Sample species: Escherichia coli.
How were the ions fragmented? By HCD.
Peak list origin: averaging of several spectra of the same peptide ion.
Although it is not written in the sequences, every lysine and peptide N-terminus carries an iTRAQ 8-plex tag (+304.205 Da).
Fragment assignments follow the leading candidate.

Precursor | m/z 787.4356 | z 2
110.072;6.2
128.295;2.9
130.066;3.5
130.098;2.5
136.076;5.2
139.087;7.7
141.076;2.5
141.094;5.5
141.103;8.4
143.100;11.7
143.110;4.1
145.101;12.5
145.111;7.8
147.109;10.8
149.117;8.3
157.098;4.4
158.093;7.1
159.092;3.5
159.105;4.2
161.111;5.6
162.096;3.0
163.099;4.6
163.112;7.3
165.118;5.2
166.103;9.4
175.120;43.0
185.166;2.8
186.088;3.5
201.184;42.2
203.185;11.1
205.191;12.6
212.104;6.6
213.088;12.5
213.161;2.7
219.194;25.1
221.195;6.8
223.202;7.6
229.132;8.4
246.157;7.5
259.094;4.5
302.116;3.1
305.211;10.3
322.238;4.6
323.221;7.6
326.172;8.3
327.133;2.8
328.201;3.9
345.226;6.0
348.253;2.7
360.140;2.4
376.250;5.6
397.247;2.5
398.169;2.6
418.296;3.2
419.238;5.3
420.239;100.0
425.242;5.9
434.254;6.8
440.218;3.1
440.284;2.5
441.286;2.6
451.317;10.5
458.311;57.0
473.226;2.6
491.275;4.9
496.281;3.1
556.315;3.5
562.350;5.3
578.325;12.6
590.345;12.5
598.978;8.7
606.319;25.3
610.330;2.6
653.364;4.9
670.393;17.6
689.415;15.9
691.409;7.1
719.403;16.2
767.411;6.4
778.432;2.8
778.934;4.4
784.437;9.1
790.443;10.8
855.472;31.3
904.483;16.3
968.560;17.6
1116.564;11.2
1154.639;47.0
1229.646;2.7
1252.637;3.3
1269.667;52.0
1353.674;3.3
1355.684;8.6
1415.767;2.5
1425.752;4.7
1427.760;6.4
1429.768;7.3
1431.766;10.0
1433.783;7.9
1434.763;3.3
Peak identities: 175.120: y1; 246.157: y2; 345.226: y3; 458.311: y4; 670.393: y6; 784.437: y7; 855.472: y8; 968.560: y9; 1154.639: y10; 420.239: b1; 606.319: b2; 719.403: b3; 790.443: b4; 904.483: b5; 1116.564: b7; 1229.646: b8; 158.093: y1-NH3; 229.132: y2-NH3; 328.201: y3-NH3; 441.286: y4-NH3; 556.315: y5-NH3; 653.364: y6-NH3; 767.411: y7-NH3; 419.238: y8-H2O 2+; 578.325: a2; 691.409: a3; 778.432: prec-H2O 2+; 778.934: prec-NH3 2+; 185.166: int. LV-CO; 186.088: int. AN; 212.104: int. NP; 213.088: int. PD; 213.161: int. LV; 326.172: int. PDL; 327.133: int. NPD; 398.169: int. ANPD; 425.242: int. PDLV; 440.218: int. NPDL; 496.281: int. PDLVA; 159.092: Imm-W; 305.211: tag ion
Peptide matches:
- DWIANPDLVAR | 0.99
Modifications: only the fixed ones
Elemental formula: C64[13C]7H112N19[15N]O20
Matched intensity: 54%
Bond coverage: 9 of 10
Protein: N-ethylmaleimide reductase (nemA, P77258)
Stretches of unproven order: P6-D7